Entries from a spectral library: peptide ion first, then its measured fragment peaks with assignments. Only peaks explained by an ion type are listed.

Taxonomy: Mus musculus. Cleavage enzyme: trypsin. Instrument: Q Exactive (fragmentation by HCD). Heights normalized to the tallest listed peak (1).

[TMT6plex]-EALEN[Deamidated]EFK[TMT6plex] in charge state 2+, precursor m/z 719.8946
  120.081,0.050 = imm(F)
  230.170,1.000 = cleaved tag
  331.218,0.130 = a1
  359.213,0.342 = b1
  376.275,0.397 = y1
  402.255,0.046 = a2
  430.251,0.299 = b2
  515.341,0.033 = a3
  523.345,0.220 = y2
  532.275,0.040 = y7-NH3^2+
  543.333,0.176 = b3
  634.376,0.108 = y3-H2O
  644.381,0.037 = a4
  652.387,0.509 = y3
  672.374,0.193 = b4
  767.412,0.153 = y4
  787.404,0.379 = b5
  896.453,0.038 = y5
  916.441,0.030 = b6
  1080.582,0.037 = y7
Certainty: very high

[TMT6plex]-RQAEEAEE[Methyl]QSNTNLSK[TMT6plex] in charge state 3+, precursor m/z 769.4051
  101.071,0.091 = imm(Q)
  230.170,0.797 = cleaved tag
  272.124,0.061 = int. E[Methyl]Q
  357.708,0.245 = b4^2+
  376.276,0.674 = y1
  386.271,0.061 = b1
  413.717,0.081 = b5-NH3^2+
  422.231,0.104 = b5^2+
  457.749,0.112 = b6^2+
  463.308,1.000 = y2
  497.304,0.073 = b2-NH3
  522.270,0.413 = b7^2+
  558.381,0.083 = y3-H2O
  576.392,0.318 = y3
  593.801,0.326 = b8^2+
  657.829,0.346 = b9^2+
  690.436,0.380 = y4
  692.335,0.077 = b10-H2O^2+
  758.364,0.102 = b11^2+
  791.481,0.118 = y5
  843.453,0.100 = b5
  905.527,0.076 = y6
  1015.533,0.077 = a7
  1043.528,0.278 = b7
  1186.584,0.074 = b8
Certainty: high

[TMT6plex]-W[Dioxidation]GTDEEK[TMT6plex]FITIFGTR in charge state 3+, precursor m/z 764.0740
  112.087,0.044 = imm(R-NH3)
  120.081,0.215 = imm(F)
  158.092,0.078 = y1-NH3
  175.119,0.294 = y1
  230.170,1.000 = cleaved tag
  420.245,0.036 = a1
  448.239,0.058 = b1
  593.342,0.036 = y5
  656.402,0.035 = y9^2+
  668.843,0.066 = b7^2+
  694.387,0.052 = y6
  721.335,0.135 = b4
  742.379,0.049 = b8^2+
  785.443,0.051 = y11^2+
  785.946,0.059 = y11^2+ 13C
  798.922,0.050 = b9^2+
  840.439,0.062 = b10-H2O^2+
  849.443,0.041 = b10^2+
  849.945,0.057 = b10^2+ 13C
  954.543,0.036 = y8
Certainty: high

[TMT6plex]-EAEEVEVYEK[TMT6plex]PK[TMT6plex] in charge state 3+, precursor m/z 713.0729
  102.056,0.055 = imm(E)
  136.076,0.073 = imm(Y)
  201.087,0.057 = int. AE
  229.119,0.044 = int. EV
  230.171,1.000 = cleaved tag
  331.219,0.091 = a1
  359.213,0.161 = b1
  376.276,0.405 = y1
  402.257,0.045 = a2
  415.798,0.097 = y3^2+
  430.249,0.086 = b2
  455.320,0.086 = y2-H2O
  473.329,0.647 = y2
  480.320,0.050 = y4^2+
  487.309,0.042 = int. EK[TMT6plex]
  531.300,0.037 = a3
  559.292,0.124 = b3
  561.851,0.069 = y5^2+
  611.386,0.059 = y6^2+
  660.342,0.048 = a4
  688.336,0.286 = b4
  787.404,0.124 = b5
  830.590,0.038 = y3
  832.943,0.061 = b10^2+
  888.454,0.039 = a6
  916.447,0.256 = b6
  1015.516,0.111 = b7
  1122.692,0.048 = y5
  1307.624,0.041 = b9
Certainty: very high